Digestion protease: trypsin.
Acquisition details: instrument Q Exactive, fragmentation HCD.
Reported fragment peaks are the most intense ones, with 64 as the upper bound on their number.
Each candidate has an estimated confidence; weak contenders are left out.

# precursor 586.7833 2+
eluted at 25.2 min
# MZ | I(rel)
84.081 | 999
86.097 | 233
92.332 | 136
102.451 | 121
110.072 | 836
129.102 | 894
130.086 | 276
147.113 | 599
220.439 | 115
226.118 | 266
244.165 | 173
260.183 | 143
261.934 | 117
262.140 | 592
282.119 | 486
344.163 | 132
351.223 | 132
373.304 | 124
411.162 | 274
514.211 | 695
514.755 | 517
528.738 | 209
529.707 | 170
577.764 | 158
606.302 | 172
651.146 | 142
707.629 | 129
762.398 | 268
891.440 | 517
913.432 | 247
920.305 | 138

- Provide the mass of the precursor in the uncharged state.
  Computed: 1171.552 Da. Method: (m/z − 1.00728) × 2.

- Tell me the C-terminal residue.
  K = lysine.

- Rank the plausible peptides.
  SGHEGVSSAVDK
How sure: near certain

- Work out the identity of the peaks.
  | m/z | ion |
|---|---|
| 84.081 | Imm-K-NH3 |
| 110.072 | Imm-H |
| 129.102 | y1-H2O |
| 130.086 | y1-NH3 |
| 147.113 | y1 |
| 262.140 | y2 |
| 282.119 | b3 |
| 411.162 | b4 |
| 514.755 | y10^2 |
| 762.398 | y8 |
| 891.440 | y9 |

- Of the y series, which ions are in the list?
  y1, y2, y8, y9 and y10.